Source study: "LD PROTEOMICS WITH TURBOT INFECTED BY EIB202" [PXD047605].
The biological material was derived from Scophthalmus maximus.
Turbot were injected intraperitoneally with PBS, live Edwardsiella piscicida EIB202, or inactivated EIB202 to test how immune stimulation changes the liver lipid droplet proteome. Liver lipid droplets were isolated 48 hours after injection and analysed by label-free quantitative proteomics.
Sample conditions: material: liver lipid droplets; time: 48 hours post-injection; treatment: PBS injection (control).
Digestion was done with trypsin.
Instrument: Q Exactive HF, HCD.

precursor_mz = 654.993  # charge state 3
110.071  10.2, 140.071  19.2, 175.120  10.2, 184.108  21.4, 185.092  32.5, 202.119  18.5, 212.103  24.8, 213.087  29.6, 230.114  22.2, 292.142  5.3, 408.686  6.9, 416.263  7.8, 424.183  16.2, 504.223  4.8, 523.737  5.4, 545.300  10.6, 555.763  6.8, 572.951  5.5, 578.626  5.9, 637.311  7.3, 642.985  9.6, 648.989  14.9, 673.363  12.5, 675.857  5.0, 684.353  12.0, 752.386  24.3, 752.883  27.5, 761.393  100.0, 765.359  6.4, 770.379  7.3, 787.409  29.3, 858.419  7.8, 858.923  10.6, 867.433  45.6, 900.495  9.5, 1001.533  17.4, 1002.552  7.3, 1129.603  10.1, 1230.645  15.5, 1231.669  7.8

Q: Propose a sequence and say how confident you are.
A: QTPDPGHTQTLNQELQR [99%]

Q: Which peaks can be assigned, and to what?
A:
  110.071 Imm-H
  175.120 y1
  202.119 a2
  212.103 b2-H2O
  213.087 b2-NH3
  230.114 b2
  292.142 PGH internal
  408.686 b8-H2O(2+)
  416.263 y3
  424.183 b4-H2O
  504.223 PDPGH internal
  523.737 b10-NH3(2+)
  545.300 y4
  578.626 y15(3+)
  648.989 precursor-H2O(3+)
  673.363 y5
  684.353 y11(2+)
  752.386 y13-H2O(2+)
  752.883 y13-NH3(2+)
  761.393 y13(2+)
  765.359 b14-H2O(2+)
  770.379 y6-NH3
  787.409 y6
  858.923 y15-NH3(2+)
  867.433 y15(2+)
  900.495 y7
  1001.533 y8
  1129.603 y9
  1230.645 y10